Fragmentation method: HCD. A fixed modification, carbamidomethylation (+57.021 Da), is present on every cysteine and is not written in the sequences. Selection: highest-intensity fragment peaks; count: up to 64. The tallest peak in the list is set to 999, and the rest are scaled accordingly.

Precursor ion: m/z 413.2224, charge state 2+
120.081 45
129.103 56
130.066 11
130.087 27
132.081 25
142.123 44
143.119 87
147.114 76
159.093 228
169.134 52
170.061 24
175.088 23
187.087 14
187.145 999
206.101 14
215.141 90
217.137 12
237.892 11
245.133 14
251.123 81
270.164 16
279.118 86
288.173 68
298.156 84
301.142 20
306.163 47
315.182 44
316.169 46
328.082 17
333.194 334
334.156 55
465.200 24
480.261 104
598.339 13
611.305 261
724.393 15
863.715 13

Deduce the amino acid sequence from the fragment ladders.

Converting the precursor at m/z 413.2224 (2+) to neutral mass gives 824.430 Da.

y series, read from the C-terminus, beginning at water plus a proton (19.018):
y1 147.114: +128.096 = K
y2 333.194: +186.080 = W
y3 480.261: +147.067 = F
y4 611.305: +131.044 = M
y5 724.393: +113.088 = L/I
How far from the last y ion to MH+? 101.04 = T

Peptide matched to the spectrum: TLMFWK, computed mass 824.425 Da. The ladders do not distinguish L from I.

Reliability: very strong
Fragment matches: 120.081 (imm F), 129.103 (y1-H2O), 130.087 (y1-NH3), 147.114 (y1), 159.093 (imm W), 187.145 (a2), 215.141 (b2), 217.137 (int(LM-CO)), 245.133 (int(LM)), 251.123 (int(MF-CO)), 279.118 (int(MF)), 306.163 (int(FW-CO)), 315.182 (y2-H2O), 316.169 (y2-NH3), 333.194 (y2), 334.156 (int(FW)), 465.200 (int(MFW)), 480.261 (y3), 611.305 (y4), 724.393 (y5)